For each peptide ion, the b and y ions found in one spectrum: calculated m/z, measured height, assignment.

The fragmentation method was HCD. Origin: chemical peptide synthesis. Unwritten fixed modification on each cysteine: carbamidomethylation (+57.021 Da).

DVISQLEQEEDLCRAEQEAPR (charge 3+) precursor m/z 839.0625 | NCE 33
m/z 175.119 intensité 8 <y(1)+>;
m/z 215.103 intensité 44 <b(2)+>;
m/z 272.172 intensité 7 <y(2)+>;
m/z 328.187 intensité 17 <b(3)+>;
m/z 343.209 intensité 13 <y(3)+>;
m/z 415.219 intensité 5 <b(4)+>;
m/z 472.251 intensité 2 <y(4)+>;
m/z 478.749 intensité 3 <y(8)++>;
m/z 543.277 intensité 3 <b(5)+>;
m/z 558.764 intensité 4 <y(9)++>;
m/z 600.310 intensité 8 <y(5)+>;
m/z 615.306 intensité 25 <y(10)++>;
m/z 656.361 intensité 3 <b(6)+>;
m/z 672.820 intensité 12 <y(11)++>;
m/z 729.353 intensité 3 <y(6)+>;
m/z 737.341 intensité 14 <y(12)++>;
m/z 800.390 intensité 5 <y(7)+>;
m/z 801.862 intensité 20 <y(13)++>;
m/z 858.399 intensité 2 <b(14)++>;
m/z 865.892 intensité 25 <y(14)++>;
m/z 930.413 intensité 61 <y(15)++>;
m/z 986.955 intensité 70 <y(16)++>;
m/z 1050.984 intensité 22 <y(17)++>;
m/z 1086.989 intensité 2 <b(18)++>;
m/z 1094.500 intensité 100 <y(18)++>;
m/z 1151.042 intensité 20 <y(19)++>;
m/z 1229.606 intensité 2 <y(10)+>

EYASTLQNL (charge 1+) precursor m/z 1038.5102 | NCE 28
m/z 132.102 intensité 15 <y(1)+>;
m/z 246.145 intensité 23 <y(2)+>;
m/z 293.113 intensité 29 <b(2)+>;
m/z 364.150 intensité 56 <b(3)+>;
m/z 374.203 intensité 100 <y(3)+>;
m/z 451.182 intensité 20 <b(4)+>;
m/z 487.287 intensité 34 <y(4)+>;
m/z 552.230 intensité 36 <b(5)+>;
m/z 588.335 intensité 15 <y(5)+>;
m/z 665.314 intensité 68 <b(6)+>;
m/z 793.373 intensité 58 <b(7)+>;
m/z 907.416 intensité 39 <b(8)+>

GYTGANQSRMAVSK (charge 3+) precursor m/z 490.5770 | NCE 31
m/z 147.113 intensité 21 <y(1)+>;
m/z 221.092 intensité 24 <b(2)+>;
m/z 234.145 intensité 38 <y(2)+>;
m/z 322.140 intensité 6 <b(3)+>;
m/z 333.213 intensité 5 <y(3)+>;
m/z 389.716 intensité 3 <y(7)++>;
m/z 404.250 intensité 2 <y(4)+>;
m/z 453.745 intensité 4 <y(8)++>;
m/z 510.766 intensité 20 <y(9)++>;
m/z 535.291 intensité 3 <y(5)+>;
m/z 546.285 intensité 28 <y(10)++>;
m/z 574.796 intensité 81 <y(11)++>;
m/z 625.320 intensité 100 <y(12)++>;
m/z 691.392 intensité 2 <y(6)+>;
m/z 778.424 intensité 6 <y(7)+>;
m/z 906.483 intensité 3 <y(8)+>;
m/z 1020.526 intensité 4 <y(9)+>

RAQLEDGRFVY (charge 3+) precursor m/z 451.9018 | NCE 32
m/z 178.606 intensité 7 <b(3)++>;
m/z 182.081 intensité 100 <y(1)+>;
m/z 228.146 intensité 9 <b(2)+>;
m/z 281.150 intensité 1 <y(2)+>;
m/z 356.204 intensité 65 <b(3)+>;
m/z 463.744 intensité 54 <b(8)++>;
m/z 469.288 intensité 39 <b(4)+>;
m/z 537.278 intensité 23 <b(9)++>;
m/z 598.331 intensité 8 <b(5)+>;
m/z 641.341 intensité 23 <y(5)+>;
m/z 713.358 intensité 8 <b(6)+>;
m/z 756.367 intensité 46 <y(6)+>;
m/z 770.379 intensité 2 <b(7)+>;
m/z 885.410 intensité 9 <y(7)+>

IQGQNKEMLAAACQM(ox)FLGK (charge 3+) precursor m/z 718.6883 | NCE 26
m/z 147.113 intensité 20 <y(1)+>;
m/z 204.134 intensité 89 <y(2)+>;
m/z 242.150 intensité 50 <b(2)+>;
m/z 299.171 intensité 4 <b(3)+>;
m/z 317.218 intensité 22 <y(3)+>;
m/z 370.194 intensité 4 <y(6)++>;
m/z 399.709 intensité 4 <b(7)++>;
m/z 427.230 intensité 13 <b(4)+>;
m/z 450.209 intensité 25 <y(7)++>;
m/z 464.287 intensité 19 <y(4)+>;
m/z 465.229 intensité 23 <b(8)++>;
m/z 485.728 intensité 38 <y(8)++>;
m/z 521.246 intensité 26 <y(9)++>;
m/z 521.771 intensité 31 <b(9)++>;
m/z 541.273 intensité 7 <b(5)+>;
m/z 556.765 intensité 13 <y(10)++>;
m/z 557.290 intensité 70 <b(10)++>;
m/z 592.808 intensité 55 <b(11)++>;
m/z 611.322 intensité 40 <y(5)+>;
m/z 628.327 intensité 20 <b(12)++>;
m/z 708.342 intensité 6 <b(13)++>;
m/z 739.381 intensité 41 <y(6)+>;
m/z 798.410 intensité 12 <b(7)+>;
m/z 845.889 intensité 18 <b(15)++>;
m/z 899.411 intensité 100 <y(7)+>;
m/z 919.423 intensité 14 <b(16)++>;
m/z 929.451 intensité 40 <b(8)+>;
m/z 956.958 intensité 63 <y(17)++>;
m/z 970.448 intensité 91 <y(8)+>;
m/z 975.965 intensité 6 <b(17)++>;
m/z 1020.987 intensité 6 <y(18)++>;
m/z 1041.486 intensité 71 <y(9)+>;
m/z 1112.523 intensité 42 <y(10)+>;
m/z 1184.609 intensité 19 <b(11)+>;
m/z 1225.607 intensité 4 <y(11)+>;
m/z 1255.646 intensité 11 <b(12)+>

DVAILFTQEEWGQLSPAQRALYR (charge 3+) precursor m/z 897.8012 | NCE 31
m/z 175.119 intensité 6 <y(1)+>;
m/z 215.103 intensité 48 <b(2)+>;
m/z 286.140 intensité 100 <b(3)+>;
m/z 338.182 intensité 1 <y(2)+>;
m/z 399.224 intensité 39 <b(4)+>;
m/z 451.266 intensité 1 <y(3)+>;
m/z 487.780 intensité 4 <y(8)++>;
m/z 512.308 intensité 8 <b(5)+>;
m/z 522.303 intensité 2 <y(4)+>;
m/z 531.296 intensité 6 <y(9)++>;
m/z 587.838 intensité 3 <y(10)++>;
m/z 651.867 intensité 2 <y(11)++>;
m/z 659.376 intensité 2 <b(6)+>;
m/z 680.378 intensité 10 <y(12)++>;
m/z 760.424 intensité 1 <b(7)+>;
m/z 773.418 intensité 13 <y(13)++>;
m/z 837.939 intensité 13 <y(14)++>;
m/z 902.460 intensité 18 <y(15)++>;
m/z 966.490 intensité 17 <y(16)++>;
m/z 974.553 intensité 1 <y(8)+>;
m/z 1017.014 intensité 44 <y(17)++>;
m/z 1017.525 intensité 51 <b(9)+>;
m/z 1090.548 intensité 75 <y(18)++>;
m/z 1147.090 intensité 68 <y(19)++>;
m/z 1203.632 intensité 12 <y(20)++>;
m/z 1239.150 intensité 12 <y(21)++>

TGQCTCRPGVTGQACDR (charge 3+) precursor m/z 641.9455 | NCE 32
m/z 159.076 intensité 13 <b(2)+>;
m/z 175.119 intensité 10 <y(1)+>;
m/z 287.135 intensité 11 <b(3)+>;
m/z 290.146 intensité 1 <y(2)+>;
m/z 404.174 intensité 4 <y(7)++>;
m/z 432.676 intensité 1 <b(7)++>;
m/z 447.166 intensité 2 <b(4)+>;
m/z 450.177 intensité 4 <y(3)+>;
m/z 509.713 intensité 1 <b(9)++>;
m/z 521.214 intensité 11 <y(4)+>;
m/z 530.746 intensité 3 <y(10)++>;
m/z 559.247 intensité 1 <b(10)++>;
m/z 608.796 intensité 10 <y(11)++>;
m/z 649.272 intensité 4 <y(5)+>;
m/z 688.812 intensité 24 <y(12)++>;
m/z 706.294 intensité 18 <y(6)+>;
m/z 739.335 intensité 52 <y(13)++>;
m/z 807.341 intensité 18 <y(7)+>;
m/z 819.351 intensité 100 <y(14)++>;
m/z 864.345 intensité 2 <b(7)+>;
m/z 875.359 intensité 11 <b(16)++>;
m/z 883.380 intensité 14 <y(15)++>;
m/z 906.410 intensité 2 <y(8)+>;
m/z 911.891 intensité 18 <y(16)++>;
m/z 963.431 intensité 2 <y(9)+>;
m/z 1018.419 intensité 1 <b(9)+>;
m/z 1060.484 intensité 10 <y(10)+>;
m/z 1117.488 intensité 2 <b(10)+>

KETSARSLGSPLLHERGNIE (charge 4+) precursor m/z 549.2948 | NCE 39
m/z 148.060 intensité 100 <y(1)+>;
m/z 258.145 intensité 7 <b(2)+>;
m/z 261.145 intensité 11 <y(2)+>;
m/z 427.709 intensité 33 <y(7)++>;
m/z 465.754 intensité 4 <b(9)++>;
m/z 484.251 intensité 10 <y(8)++>;
m/z 509.270 intensité 47 <b(10)++>;
m/z 557.796 intensité 16 <b(11)++>;
m/z 588.310 intensité 18 <y(5)+>;
m/z 589.320 intensité 10 <y(10)++>;
m/z 614.338 intensité 12 <b(12)++>;
m/z 645.345 intensité 6 <b(18)+++>;
m/z 646.345 intensité 11 <y(18)+++>;
m/z 670.880 intensité 5 <b(13)++>;
m/z 673.363 intensité 5 <b(6)+>;
m/z 689.359 intensité 6 <y(19)+++>;
m/z 717.353 intensité 46 <y(6)+>;
m/z 760.395 intensité 21 <b(7)+>;
m/z 761.405 intensité 7 <y(14)++>;
m/z 839.455 intensité 24 <y(15)++>;
m/z 854.411 intensité 82 <y(7)+>;
m/z 881.982 intensité 6 <b(16)++>;
m/z 967.496 intensité 36 <y(8)+>;
m/z 967.514 intensité 36 <b(18)++>;
m/z 1017.532 intensité 7 <b(10)+>;
m/z 1080.580 intensité 8 <y(9)+>

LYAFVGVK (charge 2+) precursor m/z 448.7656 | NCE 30
m/z 147.113 intensité 20 <y(1)+>;
m/z 246.181 intensité 2 <y(2)+>;
m/z 277.155 intensité 17 <b(2)+>;
m/z 303.203 intensité 10 <y(3)+>;
m/z 402.271 intensité 8 <y(4)+>;
m/z 549.340 intensité 13 <y(5)+>;
m/z 620.377 intensité 100 <y(6)+>;
m/z 783.440 intensité 43 <y(7)+>

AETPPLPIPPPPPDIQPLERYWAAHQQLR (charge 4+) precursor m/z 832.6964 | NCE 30
m/z 175.119 intensité 5 <y(1)+>;
m/z 201.087 intensité 15 <b(2)+>;
m/z 302.135 intensité 9 <b(3)+>;
m/z 341.193 intensité 2 <y(5)++>;
m/z 416.262 intensité 1 <y(3)+>;
m/z 496.240 intensité 3 <b(5)+>;
m/z 556.630 intensité 5 <y(13)+++>;
m/z 609.324 intensité 20 <b(6)+>;
m/z 664.852 intensité 3 <y(10)++>;
m/z 681.379 intensité 2 <y(5)+>;
m/z 706.377 intensité 2 <b(7)+>;
m/z 707.704 intensité 5 <y(17)+++>;
m/z 740.055 intensité 40 <y(18)+++>;
m/z 772.406 intensité 67 <y(19)+++>;
m/z 804.757 intensité 45 <y(20)+++>;
m/z 819.461 intensité 18 <b(8)+>;
m/z 823.453 intensité 2 <y(7)+>;
m/z 834.442 intensité 45 <y(13)++>;
m/z 837.108 intensité 100 <y(21)+++>;
m/z 898.471 intensité 8 <y(14)++>;
m/z 955.013 intensité 24 <y(15)++>;
m/z 1009.533 intensité 12 <y(8)+>;
m/z 1009.550 intensité 12 <y(26)+++>;
m/z 1012.527 intensité 8 <y(16)++>;
m/z 1061.053 intensité 57 <y(17)++>;
m/z 1109.579 intensité 60 <y(18)++>;
m/z 1158.106 intensité 55 <y(19)++>;
m/z 1206.632 intensité 24 <y(20)++>;
m/z 1255.159 intensité 22 <y(21)++>;
m/z 1360.227 intensité 3 <y(23)++>